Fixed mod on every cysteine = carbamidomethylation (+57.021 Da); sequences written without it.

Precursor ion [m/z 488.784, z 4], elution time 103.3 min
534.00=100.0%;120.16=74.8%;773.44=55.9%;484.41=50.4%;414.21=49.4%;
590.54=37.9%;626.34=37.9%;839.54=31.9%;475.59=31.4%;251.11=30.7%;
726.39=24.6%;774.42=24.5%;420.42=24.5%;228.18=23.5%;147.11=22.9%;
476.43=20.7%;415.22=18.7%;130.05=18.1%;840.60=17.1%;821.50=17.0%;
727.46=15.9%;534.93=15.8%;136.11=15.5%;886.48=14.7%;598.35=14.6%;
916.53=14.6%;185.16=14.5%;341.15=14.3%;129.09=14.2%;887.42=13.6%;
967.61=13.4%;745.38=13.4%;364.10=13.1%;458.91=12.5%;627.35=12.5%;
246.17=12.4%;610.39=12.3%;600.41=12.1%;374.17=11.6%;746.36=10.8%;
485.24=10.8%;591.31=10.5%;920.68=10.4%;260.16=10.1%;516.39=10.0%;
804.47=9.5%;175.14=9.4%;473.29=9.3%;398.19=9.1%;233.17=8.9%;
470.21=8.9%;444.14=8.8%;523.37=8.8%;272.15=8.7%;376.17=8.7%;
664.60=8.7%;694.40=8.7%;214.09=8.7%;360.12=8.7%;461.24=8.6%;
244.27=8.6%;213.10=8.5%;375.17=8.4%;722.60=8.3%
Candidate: IHYPDFLVQIQRPVVK
Confidence: near certain, 99%
Molecular formula: C93H146N24O22
Calculated monoisotopic mass: 1951.1044 Da
Explained intensity: 61%
Bonds covered: 12 of 15
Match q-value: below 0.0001
Species: Homo sapiens
Order not shown by the fragments: I1-H2, P4-D5, R12-P13
Assignments: 120.16: imm F | 129.09: y1-H2O+ | 130.05: y1-NH3+ | 136.11: imm Y | 147.11: y1+ | 228.18: y2-H2O+ | 233.17: b2-H2O+ | 246.17: y2+ | 251.11: b2+ | 414.21: b3+ | 415.22: b3+ isotope | 420.42: y7++ | 534.00: y9++ | 590.54: y10++ | 598.35: y5+ | 626.34: b5+ | 627.35: b5+ isotope | 726.39: y6+ | 745.38: a6+ | 773.44: b6+ | 774.42: b6+ isotope | 804.47: b13++ | 821.50: y7-H2O+ | 839.54: y7+ | 840.60: y7+ isotope | 886.48: b7+ | 967.61: y8+

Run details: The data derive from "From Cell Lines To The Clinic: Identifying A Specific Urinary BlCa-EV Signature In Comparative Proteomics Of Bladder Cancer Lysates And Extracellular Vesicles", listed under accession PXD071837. Taxonomy: Homo sapiens. Protein cleavage by trypsin. MS2 spectra: HCD, acquired on Orbitrap Eclipse. MS2 resolution: low (0.5 m/z tolerance).